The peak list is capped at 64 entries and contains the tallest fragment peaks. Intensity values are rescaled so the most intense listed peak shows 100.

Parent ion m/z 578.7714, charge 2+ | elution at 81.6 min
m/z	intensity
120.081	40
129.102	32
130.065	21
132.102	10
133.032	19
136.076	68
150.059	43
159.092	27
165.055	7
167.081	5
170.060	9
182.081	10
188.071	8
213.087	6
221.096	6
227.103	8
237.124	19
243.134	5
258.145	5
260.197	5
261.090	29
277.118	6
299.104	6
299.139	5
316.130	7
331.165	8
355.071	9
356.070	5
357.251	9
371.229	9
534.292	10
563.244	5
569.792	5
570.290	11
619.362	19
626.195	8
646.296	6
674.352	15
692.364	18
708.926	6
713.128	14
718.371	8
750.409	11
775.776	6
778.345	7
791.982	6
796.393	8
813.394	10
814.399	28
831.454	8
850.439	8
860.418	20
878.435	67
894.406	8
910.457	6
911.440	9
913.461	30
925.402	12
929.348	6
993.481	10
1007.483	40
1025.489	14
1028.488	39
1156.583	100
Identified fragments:
  136.076 immonium Y
  878.435 b7
  150.059 y1
  1007.483 b8
  261.090 y2-H2O
  159.092 immonium W
  692.364 b6
  674.352 b6-H2O
  534.292 b4
  371.229 b3
  258.145 b2
Ranked matches:
- KELYGTWEM, very strong, 99%
Modified residues: none | Molecular formula: C53H77N11O16S | Theoretical neutral mass: 1155.5270 Da | Precursor mass error: +1.0 ppm | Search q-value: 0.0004 | Protein: Protein Niban 2 (NIBAN2, Q96TA1) | Taxon: Homo sapiens | Order not shown by the fragments: K1-E2, G5-T6

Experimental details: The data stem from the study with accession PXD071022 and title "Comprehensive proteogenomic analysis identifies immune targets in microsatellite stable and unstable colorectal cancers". Source organism: Homo sapiens. The sample: material: primary tumor tissue (large intestine); clinical group: colorectal adenocarcinoma; extract: HLA class I peptides (W6/32 immunoprecipitation). No protease was used to prepare these peptides. Tandem mass spectra were obtained on Orbitrap Ascend.